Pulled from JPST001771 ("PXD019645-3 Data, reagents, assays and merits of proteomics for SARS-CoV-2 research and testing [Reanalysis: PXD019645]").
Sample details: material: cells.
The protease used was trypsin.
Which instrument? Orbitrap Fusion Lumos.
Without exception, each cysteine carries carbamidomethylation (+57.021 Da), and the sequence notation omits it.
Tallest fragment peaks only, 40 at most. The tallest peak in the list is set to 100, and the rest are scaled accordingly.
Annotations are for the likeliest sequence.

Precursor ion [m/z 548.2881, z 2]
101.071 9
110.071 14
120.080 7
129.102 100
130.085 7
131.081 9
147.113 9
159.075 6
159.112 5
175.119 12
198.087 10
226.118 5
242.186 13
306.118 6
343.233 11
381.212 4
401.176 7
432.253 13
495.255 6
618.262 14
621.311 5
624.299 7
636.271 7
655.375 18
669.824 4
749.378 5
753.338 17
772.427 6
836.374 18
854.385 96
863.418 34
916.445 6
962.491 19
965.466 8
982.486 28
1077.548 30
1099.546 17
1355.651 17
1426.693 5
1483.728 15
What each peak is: 129.102 (y1-H2O) | 854.385 (y7) | 982.486 (y8) | 836.374 (y7-H2O) | 753.338 (y6) | 242.186 (b2) | 343.233 (b3) | 147.113 (y1) | 965.466 (y8-NH3) | 130.085 (y1-NH3) | 120.080 (F immonium) | 624.299 (y5) | 495.255 (y4) | 381.212 (y3)
Sequences that fit: {"LKTEENSFK": 0.99}
Modified residues: none
Formula: C48H78N12O17
Mass error: +0.8 ppm
Share of listed intensity explained: 53%
Bonds covered: 7 of 8
Measured neutral mass: 1094.562 Da
Residues whose order the peaks leave open: S7-F8